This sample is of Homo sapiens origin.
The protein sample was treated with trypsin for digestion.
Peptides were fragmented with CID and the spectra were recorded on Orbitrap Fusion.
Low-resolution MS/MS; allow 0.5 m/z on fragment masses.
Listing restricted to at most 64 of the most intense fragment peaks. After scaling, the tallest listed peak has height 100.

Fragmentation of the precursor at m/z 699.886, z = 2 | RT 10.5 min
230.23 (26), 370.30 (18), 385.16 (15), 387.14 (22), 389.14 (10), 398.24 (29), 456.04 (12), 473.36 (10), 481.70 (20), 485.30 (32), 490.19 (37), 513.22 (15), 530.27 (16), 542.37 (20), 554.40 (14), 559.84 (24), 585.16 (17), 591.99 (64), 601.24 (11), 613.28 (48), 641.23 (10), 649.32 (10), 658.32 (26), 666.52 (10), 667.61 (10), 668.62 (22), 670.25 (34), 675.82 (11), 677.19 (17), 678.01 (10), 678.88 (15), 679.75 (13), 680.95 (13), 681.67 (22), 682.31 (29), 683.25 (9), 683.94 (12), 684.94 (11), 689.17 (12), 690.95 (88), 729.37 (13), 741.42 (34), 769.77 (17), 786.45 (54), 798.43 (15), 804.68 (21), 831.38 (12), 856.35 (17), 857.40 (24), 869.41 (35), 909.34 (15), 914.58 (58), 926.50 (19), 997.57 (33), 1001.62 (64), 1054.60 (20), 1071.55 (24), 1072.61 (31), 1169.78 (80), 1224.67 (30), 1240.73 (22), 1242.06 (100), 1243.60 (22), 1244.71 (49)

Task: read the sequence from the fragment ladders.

The precursor appears at m/z 699.886 with charge 2+; its neutral mass is 1397.757 Da.

y series, C-terminal residue first, counted from water plus a proton (19.018):
y ion 473.36: +454.34 = maybe K(+229.16) + P; order not shown
y ion 530.27: +56.91 = G
y ion 601.24: +70.97 = A
y ion 658.32: +57.08 = G
y ion 729.37: +71.05 = A
y ion 786.45: +57.08 = G
y ion 857.40: +70.95 = A
y ion 914.58: +57.18 = G
y ion 1001.62: +87.04 = S
y ion 1072.61: +70.99 = A
Intact peptide (MH+) less the final y ion: 326.15 = P with the terminal +229.16

Stepping through the b ions from the N-terminus, beginning from a proton (1.007):
b2 398.24: +397.23 = maybe A + P, after taking off the terminal +229.16; order not shown
b3 485.30: +87.06 = S
b4 542.37: +57.07 = G
b5 613.28: +70.91 = A
b6 670.25: +56.97 = G
b7 741.42: +71.17 = A
b8 798.43: +57.01 = G
b9 869.41: +70.98 = A
b10 926.50: +57.09 = G
b11 997.57: +71.07 = A
b12 1054.60: +57.03 = G
b ion 1224.67: +170.07 = maybe A + V, or G + L/I; order not shown
From the last b ion up to MH+ less water: 156.08 = R

Partial sequence: (tmt)-PASGAGAGAGAG{170.07}R.

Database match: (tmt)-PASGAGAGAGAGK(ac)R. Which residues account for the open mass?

Gap 170.07 -> K(ac) (170.106)
Its calculated mass is 1397.758 Da, and the precursor gives 1397.757.

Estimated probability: 99%
Peak assignments: 473.36 = y4; 530.27 = y5; 601.24 = y6; 658.32 = y7; 729.37 = y8; 786.45 = y9; 857.40 = y10; 914.58 = y11; 1001.62 = y12; 1072.61 = y13; 398.24 = b2; 485.30 = b3; 542.37 = b4; 613.28 = b5; 670.25 = b6; 741.42 = b7; 798.43 = b8; 869.41 = b9; 926.50 = b10; 997.57 = b11; 1054.60 = b12; 1224.67 = b13; 513.22 = y5-NH3; 370.30 = a2; 690.95 = precursor-H2O++